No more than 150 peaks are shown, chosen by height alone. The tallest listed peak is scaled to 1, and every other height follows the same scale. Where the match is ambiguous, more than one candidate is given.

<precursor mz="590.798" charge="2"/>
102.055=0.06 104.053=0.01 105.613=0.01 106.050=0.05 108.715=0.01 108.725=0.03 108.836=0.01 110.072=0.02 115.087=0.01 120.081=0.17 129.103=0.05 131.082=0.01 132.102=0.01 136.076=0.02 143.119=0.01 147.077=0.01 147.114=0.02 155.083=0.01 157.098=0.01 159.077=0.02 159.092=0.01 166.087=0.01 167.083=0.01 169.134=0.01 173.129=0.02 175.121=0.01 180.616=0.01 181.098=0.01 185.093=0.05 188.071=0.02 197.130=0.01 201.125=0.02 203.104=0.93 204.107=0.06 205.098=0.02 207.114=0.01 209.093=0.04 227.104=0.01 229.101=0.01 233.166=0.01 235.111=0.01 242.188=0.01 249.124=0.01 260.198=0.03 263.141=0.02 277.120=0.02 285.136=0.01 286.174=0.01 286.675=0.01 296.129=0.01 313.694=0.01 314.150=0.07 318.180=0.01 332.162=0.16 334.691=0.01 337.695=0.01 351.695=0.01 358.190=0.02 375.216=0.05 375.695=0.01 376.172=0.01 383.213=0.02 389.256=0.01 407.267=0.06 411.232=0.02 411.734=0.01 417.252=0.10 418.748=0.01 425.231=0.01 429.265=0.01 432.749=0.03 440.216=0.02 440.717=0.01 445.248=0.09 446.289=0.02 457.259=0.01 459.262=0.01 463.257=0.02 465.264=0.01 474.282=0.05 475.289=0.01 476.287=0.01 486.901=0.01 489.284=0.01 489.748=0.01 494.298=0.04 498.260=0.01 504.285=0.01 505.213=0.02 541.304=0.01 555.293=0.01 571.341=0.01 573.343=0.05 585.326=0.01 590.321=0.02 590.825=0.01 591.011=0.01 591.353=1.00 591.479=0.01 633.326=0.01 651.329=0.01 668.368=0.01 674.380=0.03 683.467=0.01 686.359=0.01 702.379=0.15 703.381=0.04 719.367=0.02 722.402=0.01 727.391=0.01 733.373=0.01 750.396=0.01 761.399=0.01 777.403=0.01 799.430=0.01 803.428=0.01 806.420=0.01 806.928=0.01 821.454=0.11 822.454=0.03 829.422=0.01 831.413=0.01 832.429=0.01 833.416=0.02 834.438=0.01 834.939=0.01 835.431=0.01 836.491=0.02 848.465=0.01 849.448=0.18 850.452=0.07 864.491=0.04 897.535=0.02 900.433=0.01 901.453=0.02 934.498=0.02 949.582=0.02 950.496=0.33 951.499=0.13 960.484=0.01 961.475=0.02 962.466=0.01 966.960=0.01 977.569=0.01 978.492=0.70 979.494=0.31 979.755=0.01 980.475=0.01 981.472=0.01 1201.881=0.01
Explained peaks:
203.10	y2+
978.49	b8+
950.50	a8+
979.49	b8+ iso1
849.45	b7+
120.08	imm(F)
702.38	b6+
951.50	a8+ iso1
821.45	a7+
850.45	b7+ iso1
204.11	y2+ iso1
102.06	imm(E)
375.22	b3+
106.05	y1+
185.09	y2-H2O+
474.28	b4+
703.38	b6+ iso1
209.09	EP-H2O internal
822.45	a7+ iso1
674.38	a6+
505.21	PMFE internal
277.12	FE internal
358.19	b3-NH3+
446.29	a4+
286.17	b5++
104.05	imm(M)
475.29	b4+ iso1
376.17	PMF internal
832.43	b7-NH3+
229.10	PM internal
351.70	b6++
227.10	EP internal
571.34	b5+
425.23	b7++
197.13	VP internal
489.75	b8++
457.26	b4-NH3+
286.68	b5++ iso1
960.48	b8-H2O+
169.13	VP-CO internal
249.12	FE-CO internal
Peptide: FARVPMFEPS 0.99
Mods: none
Cleavages seen: 7 of 9
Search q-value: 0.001
Neutral mass: 1179.581 Da
Peptide ends: one end was not made by the enzyme
Residues the ladder does not order: F1-R3

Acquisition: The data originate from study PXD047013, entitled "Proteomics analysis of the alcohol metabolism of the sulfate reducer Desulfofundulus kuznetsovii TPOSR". The sample was prepared from Desulfofundulus sp. TPOSR. Conditions of this sample: strain: TPOSR (DSM 110707); genome: GCF_011393055.1; material: cells; time: mid-exponential phase. For digestion, trypsin was used. Acquired on Orbitrap Exploris 480 with HCD.